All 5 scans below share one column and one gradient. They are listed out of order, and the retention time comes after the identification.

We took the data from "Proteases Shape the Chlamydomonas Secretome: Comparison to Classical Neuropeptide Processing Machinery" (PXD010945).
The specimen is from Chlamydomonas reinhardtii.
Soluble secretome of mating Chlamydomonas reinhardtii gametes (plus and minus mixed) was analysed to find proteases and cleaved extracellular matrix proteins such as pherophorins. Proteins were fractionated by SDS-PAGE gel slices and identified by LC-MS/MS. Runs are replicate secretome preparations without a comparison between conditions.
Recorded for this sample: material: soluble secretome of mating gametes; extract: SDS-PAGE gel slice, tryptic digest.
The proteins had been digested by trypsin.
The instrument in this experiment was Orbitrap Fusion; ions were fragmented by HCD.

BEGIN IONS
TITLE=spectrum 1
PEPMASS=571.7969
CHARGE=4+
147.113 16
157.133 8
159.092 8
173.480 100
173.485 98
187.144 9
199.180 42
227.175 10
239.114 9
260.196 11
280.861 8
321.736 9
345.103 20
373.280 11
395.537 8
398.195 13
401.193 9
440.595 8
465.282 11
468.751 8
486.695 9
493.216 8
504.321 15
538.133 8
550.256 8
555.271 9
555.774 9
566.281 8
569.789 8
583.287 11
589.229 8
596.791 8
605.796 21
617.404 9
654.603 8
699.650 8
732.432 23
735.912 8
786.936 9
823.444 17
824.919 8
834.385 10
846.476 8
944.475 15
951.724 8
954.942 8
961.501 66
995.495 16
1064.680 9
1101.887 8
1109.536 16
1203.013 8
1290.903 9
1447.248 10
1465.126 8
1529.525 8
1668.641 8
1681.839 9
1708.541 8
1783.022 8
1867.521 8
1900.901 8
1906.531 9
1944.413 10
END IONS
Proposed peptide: IITHPNFN(+0.98)GNTLDNDIMLIK
Estimated probability: 95%
Assigned peaks: [(147.113, "y1+"), (260.196, "y2+"), (373.280, "y3+"), (187.144, "y3++"), (504.321, "y4+"), (617.404, "y5+"), (732.432, "y6+"), (846.476, "y7+"), (961.501, "y8+"), (227.175, "b2+"), (465.282, "b4+"), (823.444, "b7+"), (995.495, "b9+"), (1109.536, "b10+"), (555.271, "b10++"), (605.796, "b11++"), (834.385, "b15++"), (944.475, "y8-NH3+"), (596.791, "b11-H2O++"), (199.180, "a2+"), (345.103, "internal DND"), (555.774, "b10++ 13C")]
RT (min): 104.9

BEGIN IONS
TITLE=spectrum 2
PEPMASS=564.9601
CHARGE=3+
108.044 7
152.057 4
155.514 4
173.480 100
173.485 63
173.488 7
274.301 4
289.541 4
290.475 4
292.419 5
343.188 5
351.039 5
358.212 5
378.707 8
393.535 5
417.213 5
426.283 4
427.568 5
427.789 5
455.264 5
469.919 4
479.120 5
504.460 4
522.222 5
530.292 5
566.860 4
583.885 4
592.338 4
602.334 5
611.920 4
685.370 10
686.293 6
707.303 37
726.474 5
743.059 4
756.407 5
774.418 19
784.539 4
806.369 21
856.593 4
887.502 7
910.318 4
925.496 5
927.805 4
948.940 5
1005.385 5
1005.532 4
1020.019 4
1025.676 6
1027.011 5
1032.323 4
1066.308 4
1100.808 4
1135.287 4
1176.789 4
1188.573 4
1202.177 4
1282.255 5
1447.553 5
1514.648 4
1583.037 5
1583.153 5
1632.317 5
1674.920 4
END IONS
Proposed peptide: PIFPFTAIVGQDEMK
Estimated probability: 99%
Assigned peaks: [(522.222, "y4+"), (707.303, "y6+"), (806.369, "y7+"), (358.212, "b3+"), (455.264, "b4+"), (602.334, "b5+"), (774.418, "b7+"), (887.502, "b8+"), (685.370, "b6-H2O+"), (756.407, "b7-H2O+"), (417.213, "internal PFTA")]
RT (min): 115.3

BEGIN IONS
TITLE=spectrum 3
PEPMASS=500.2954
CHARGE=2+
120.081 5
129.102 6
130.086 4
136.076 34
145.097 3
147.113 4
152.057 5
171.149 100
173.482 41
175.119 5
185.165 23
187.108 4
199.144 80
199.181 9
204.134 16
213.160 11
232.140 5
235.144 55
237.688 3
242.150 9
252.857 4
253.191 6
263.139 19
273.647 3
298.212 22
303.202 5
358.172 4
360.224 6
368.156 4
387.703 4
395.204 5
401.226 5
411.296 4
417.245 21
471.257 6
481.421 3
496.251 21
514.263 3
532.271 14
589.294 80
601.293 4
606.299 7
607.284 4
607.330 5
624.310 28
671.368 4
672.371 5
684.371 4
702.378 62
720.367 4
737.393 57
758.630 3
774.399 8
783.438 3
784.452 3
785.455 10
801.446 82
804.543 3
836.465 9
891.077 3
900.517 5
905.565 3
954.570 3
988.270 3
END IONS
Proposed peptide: VVVLGN(+0.98)GGVGK
Estimated probability: 99%
Assigned peaks: [(147.113, "y1+"), (204.134, "y2+"), (303.202, "y3+"), (360.224, "y4+"), (417.245, "y5+"), (532.271, "y6+"), (589.294, "y7+"), (702.378, "y8+"), (801.446, "y9+"), (401.226, "y9++"), (900.517, "y10+"), (199.144, "b2+"), (298.212, "b3+"), (411.296, "b4+"), (129.102, "y1-H2O+"), (130.086, "y1-NH3+"), (187.108, "y2-NH3+"), (171.149, "a2+"), (185.165, "internal VL-CO"), (213.160, "internal VL")]
RT (min): 52.1

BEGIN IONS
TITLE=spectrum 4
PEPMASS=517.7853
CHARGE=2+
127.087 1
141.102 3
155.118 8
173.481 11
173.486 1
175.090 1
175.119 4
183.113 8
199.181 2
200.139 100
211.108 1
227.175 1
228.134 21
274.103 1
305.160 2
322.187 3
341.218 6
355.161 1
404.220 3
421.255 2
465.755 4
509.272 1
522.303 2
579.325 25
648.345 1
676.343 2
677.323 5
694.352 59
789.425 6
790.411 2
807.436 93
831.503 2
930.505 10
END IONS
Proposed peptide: NILN(+0.98)GTVFR
Estimated probability: 99%
Assigned peaks: [(175.119, "y1+"), (322.187, "y2+"), (421.255, "y3+"), (522.303, "y4+"), (579.325, "y5+"), (694.352, "y6+"), (807.436, "y7+"), (404.220, "y7++"), (228.134, "b2+"), (341.218, "b3+"), (305.160, "y2-NH3+"), (676.343, "y6-H2O+"), (677.323, "y6-NH3+"), (789.425, "y7-H2O+"), (790.411, "y7-NH3+"), (211.108, "b2-NH3+"), (200.139, "a2+"), (509.272, "precursor-NH3++"), (199.181, "internal IL-CO"), (227.175, "internal IL"), (274.103, "internal N(+0.98)GT")]
RT (min): 79.0

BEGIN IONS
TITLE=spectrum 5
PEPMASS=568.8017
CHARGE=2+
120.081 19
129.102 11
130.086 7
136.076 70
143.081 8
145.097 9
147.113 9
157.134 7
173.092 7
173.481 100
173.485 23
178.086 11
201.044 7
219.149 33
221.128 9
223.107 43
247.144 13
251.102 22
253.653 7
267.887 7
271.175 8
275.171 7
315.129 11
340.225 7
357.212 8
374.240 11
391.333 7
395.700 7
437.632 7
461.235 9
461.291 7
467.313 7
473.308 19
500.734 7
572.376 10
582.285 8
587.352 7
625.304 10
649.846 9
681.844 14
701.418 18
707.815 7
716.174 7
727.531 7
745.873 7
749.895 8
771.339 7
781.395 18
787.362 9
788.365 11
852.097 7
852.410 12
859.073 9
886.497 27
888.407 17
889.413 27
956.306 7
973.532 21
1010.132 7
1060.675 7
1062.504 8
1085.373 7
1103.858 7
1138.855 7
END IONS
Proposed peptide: YSGQEVVNLK
Estimated probability: 99%
Assigned peaks: [(147.113, "y1+"), (374.240, "y3+"), (473.308, "y4+"), (572.376, "y5+"), (701.418, "y6+"), (886.497, "y8+"), (973.532, "y9+"), (251.102, "b2+"), (129.102, "y1-H2O+"), (130.086, "y1-NH3+"), (357.212, "y3-NH3+"), (223.107, "a2+"), (315.129, "internal GQE"), (136.076, "imm. Y")]
RT (min): 53.0